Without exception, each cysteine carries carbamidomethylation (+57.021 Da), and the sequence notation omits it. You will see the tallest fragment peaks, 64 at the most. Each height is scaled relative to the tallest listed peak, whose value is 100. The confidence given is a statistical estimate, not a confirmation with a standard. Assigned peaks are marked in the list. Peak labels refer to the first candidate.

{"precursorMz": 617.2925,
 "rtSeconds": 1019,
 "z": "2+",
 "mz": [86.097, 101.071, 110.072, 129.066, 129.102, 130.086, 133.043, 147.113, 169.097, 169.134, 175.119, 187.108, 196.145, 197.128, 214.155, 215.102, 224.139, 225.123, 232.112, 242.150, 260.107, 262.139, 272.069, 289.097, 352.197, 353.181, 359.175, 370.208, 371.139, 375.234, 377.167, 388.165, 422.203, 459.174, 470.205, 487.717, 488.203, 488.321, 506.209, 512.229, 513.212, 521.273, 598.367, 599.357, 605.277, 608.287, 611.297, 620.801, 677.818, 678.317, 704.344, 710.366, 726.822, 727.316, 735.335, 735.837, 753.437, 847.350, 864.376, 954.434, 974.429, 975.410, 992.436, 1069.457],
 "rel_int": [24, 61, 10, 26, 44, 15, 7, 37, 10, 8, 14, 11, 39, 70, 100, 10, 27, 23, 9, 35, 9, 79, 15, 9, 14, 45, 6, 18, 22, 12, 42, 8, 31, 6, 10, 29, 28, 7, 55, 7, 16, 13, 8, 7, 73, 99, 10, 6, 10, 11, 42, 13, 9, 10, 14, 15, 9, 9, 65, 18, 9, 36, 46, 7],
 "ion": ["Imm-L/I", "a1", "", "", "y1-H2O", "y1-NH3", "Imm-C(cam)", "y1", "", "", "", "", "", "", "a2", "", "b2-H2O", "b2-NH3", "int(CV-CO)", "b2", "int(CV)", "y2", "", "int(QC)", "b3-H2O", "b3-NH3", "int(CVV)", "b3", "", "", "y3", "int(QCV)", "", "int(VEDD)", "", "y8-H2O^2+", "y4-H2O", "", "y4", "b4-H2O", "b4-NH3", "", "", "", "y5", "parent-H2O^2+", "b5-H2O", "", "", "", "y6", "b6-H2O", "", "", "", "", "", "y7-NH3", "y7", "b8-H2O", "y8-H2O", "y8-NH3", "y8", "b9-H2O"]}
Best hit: QIQCVVEDDK (99%)
Molecular formula: C50H84N14O20S; Monoisotopic mass: 1232.5707 Da; Measured neutral mass: 1232.570 Da; Order not fixed by the main ion series: Q1-I2

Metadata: Source species: Homo sapiens. The sample: run type: fraction series; strain: Hep3B; material: cells; health: hepatocellular carcinoma; method: Q Exactive, data-dependent LC-MS/MS; fraction: fraction 16. MS/MS fragmentation: HCD.